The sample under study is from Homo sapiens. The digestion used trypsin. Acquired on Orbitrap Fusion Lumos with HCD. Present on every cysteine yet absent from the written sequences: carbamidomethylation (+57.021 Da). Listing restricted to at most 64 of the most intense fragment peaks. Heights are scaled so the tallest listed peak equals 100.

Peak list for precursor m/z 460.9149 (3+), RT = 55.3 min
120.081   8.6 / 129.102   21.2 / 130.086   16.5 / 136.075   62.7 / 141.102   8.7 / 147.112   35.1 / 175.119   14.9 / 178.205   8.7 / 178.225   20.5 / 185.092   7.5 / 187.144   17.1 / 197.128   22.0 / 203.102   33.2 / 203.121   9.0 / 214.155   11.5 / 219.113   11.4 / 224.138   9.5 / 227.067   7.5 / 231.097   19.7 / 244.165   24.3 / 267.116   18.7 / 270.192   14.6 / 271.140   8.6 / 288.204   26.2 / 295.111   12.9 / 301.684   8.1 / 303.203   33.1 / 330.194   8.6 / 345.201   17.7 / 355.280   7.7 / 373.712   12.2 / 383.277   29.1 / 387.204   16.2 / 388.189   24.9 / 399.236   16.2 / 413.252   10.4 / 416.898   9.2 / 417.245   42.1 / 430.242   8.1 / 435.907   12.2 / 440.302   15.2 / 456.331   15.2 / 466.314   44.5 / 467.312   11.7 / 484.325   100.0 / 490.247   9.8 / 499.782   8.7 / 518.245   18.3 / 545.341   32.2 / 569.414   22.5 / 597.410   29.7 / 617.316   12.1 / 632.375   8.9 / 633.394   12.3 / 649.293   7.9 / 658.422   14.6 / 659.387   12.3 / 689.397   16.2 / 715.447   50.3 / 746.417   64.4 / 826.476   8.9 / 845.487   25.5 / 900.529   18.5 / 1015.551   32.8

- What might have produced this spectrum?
  QLYMVSK[GG]ELR
Estimated confidence: confident, 99%

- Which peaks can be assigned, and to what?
  imm. Y = 136.075, y(1) = 175.119, a(2) = 214.155, b(2)-H2O = 224.138, y(2)-H2O = 270.192, y(2) = 288.204, y(4)(2+) = 330.194, y(5)(2+) = 373.712, b(3)-H2O = 387.204, b(3)-NH3 = 388.189, y(3)-H2O = 399.236, y(3) = 417.245, b(4)-H2O = 518.245, b(5)-H2O = 617.316, y(4) = 659.387, y(5) = 746.417, y(6) = 845.487

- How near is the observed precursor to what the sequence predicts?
  Calculation gives m/z 460.9150, hence an error of -0.2 ppm.

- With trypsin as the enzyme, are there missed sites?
  It has none.

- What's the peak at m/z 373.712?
  The peak at m/z 373.712 is y(5)(2+): the last 5 residues (SKELR), charge 2+.

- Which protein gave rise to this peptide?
  RNA cytosine C(5)-methyltransferase NSUN2 (NSUN2, Q08J23), residues 559 to 568.